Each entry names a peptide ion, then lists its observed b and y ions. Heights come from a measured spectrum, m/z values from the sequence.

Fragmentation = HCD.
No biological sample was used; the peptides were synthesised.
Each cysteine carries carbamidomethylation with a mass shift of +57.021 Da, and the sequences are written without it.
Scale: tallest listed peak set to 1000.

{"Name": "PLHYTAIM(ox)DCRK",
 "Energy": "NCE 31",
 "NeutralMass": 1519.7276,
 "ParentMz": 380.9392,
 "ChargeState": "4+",
 "peaks": [[147.113, 240, "y1"], [174.605, 229, "b3(2+)"], [211.144, 62, "b2"], [232.126, 854, "y3(2+)"], [256.137, 42, "b4(2+)"], [289.639, 42, "y4(2+)"], [303.214, 198, "y2"], [306.661, 177, "b5(2+)"], [342.179, 125, "b6(2+)"], [348.203, 1000, "b3"], [363.157, 385, "y5(2+)"], [419.699, 385, "y6(2+)"], [437.538, 281, "y10(3+)"], [455.218, 438, "y7(2+)"], [463.245, 854, "y3"], [475.232, 62, "y11(3+)"], [505.742, 375, "y8(2+)"], [511.266, 104, "b4"], [578.271, 677, "y4"], [587.273, 156, "y9(2+)"], [612.314, 73, "b5"], [655.803, 31, "y10(2+)"], [683.351, 302, "b6"], [725.307, 542, "y5"], [796.435, 21, "b7"], [838.391, 146, "y6"], [909.428, 52, "y7"]]}

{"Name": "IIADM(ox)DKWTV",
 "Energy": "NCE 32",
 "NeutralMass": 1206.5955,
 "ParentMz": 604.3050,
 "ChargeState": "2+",
 "peaks": [[118.086, 220, "y1"], [219.134, 420, "y2"], [227.175, 990, "b2"], [298.213, 110, "b3"], [405.213, 40, "y3"], [413.239, 50, "b4"], [455.702, 30, "y7(2+)"], [533.308, 150, "y4"], [547.763, 40, "y9(2+)"], [648.335, 150, "y5"], [675.302, 60, "b6"], [795.371, 190, "y6"], [803.397, 130, "b7"], [910.398, 270, "y7"], [981.435, 1000, "y8"], [989.476, 150, "b8"], [1090.524, 50, "b9"], [1094.519, 150, "y9"]]}

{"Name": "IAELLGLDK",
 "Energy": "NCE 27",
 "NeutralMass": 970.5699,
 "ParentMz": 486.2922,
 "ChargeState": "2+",
 "peaks": [[147.113, 60, "y1"], [185.128, 590, "b2"], [262.140, 110, "y2"], [314.171, 260, "b3"], [375.224, 40, "y3"], [427.255, 130, "b4"], [429.750, 20, "y8(2+)"], [432.245, 350, "y4"], [540.339, 20, "b5"], [545.329, 320, "y5"], [597.361, 30, "b6"], [658.413, 330, "y6"], [787.456, 1000, "y7"], [858.493, 900, "y8"]]}

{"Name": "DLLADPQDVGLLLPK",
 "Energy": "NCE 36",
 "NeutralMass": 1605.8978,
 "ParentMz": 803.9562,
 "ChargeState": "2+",
 "peaks": [[147.113, 60, "y1"], [229.118, 1000, "b2"], [244.166, 510, "y2"], [342.202, 310, "b3"], [357.250, 110, "y3"], [413.239, 50, "b4"], [470.334, 60, "y4"], [528.266, 10, "b5"], [540.327, 90, "y10(2+)"], [583.418, 20, "y5"], [640.439, 110, "y6"], [739.508, 70, "y7"], [854.535, 70, "y8"], [982.593, 30, "y9"], [1079.646, 220, "y10"], [1194.673, 40, "y11"], [1265.710, 40, "y12"]]}

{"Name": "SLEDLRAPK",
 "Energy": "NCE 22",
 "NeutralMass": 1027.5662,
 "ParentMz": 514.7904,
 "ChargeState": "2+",
 "peaks": [[147.113, 40, "y1"], [201.123, 890, "b2"], [244.166, 270, "y2"], [315.203, 110, "y3"], [330.166, 170, "b3"], [350.211, 80, "y6(2+)"], [393.211, 70, "b7(2+)"], [414.732, 660, "y7(2+)"], [441.738, 70, "b8(2+)"], [445.193, 250, "b4"], [471.274, 230, "y8(2+)"], [558.277, 30, "b5"], [584.388, 440, "y5"], [699.415, 490, "y6"], [714.378, 110, "b6"], [785.415, 300, "b7"], [828.457, 1000, "y7"]]}

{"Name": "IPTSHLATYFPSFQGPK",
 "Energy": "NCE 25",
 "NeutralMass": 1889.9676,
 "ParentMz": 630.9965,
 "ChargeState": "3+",
 "peaks": [[211.144, 20, "b2"], [301.187, 30, "y3"], [325.187, 20, "b6(2+)"], [360.706, 30, "b7(2+)"], [380.703, 510, "y7(2+)"], [411.229, 40, "b8(2+)"], [454.237, 140, "y8(2+)"], [492.761, 80, "b9(2+)"], [536.283, 40, "b5"], [566.295, 40, "b10(2+)"], [576.314, 30, "y5"], [649.367, 20, "b6"], [663.346, 110, "y6"], [720.404, 40, "b7"], [760.399, 1000, "y7"], [821.452, 70, "b8"], [840.923, 30, "y15(2+)"], [889.449, 180, "y16(2+)"], [907.467, 130, "y8"], [984.515, 210, "b9"], [1070.531, 40, "y9"], [1131.583, 120, "b10"], [1171.578, 40, "y10"], [1242.615, 20, "y11"]]}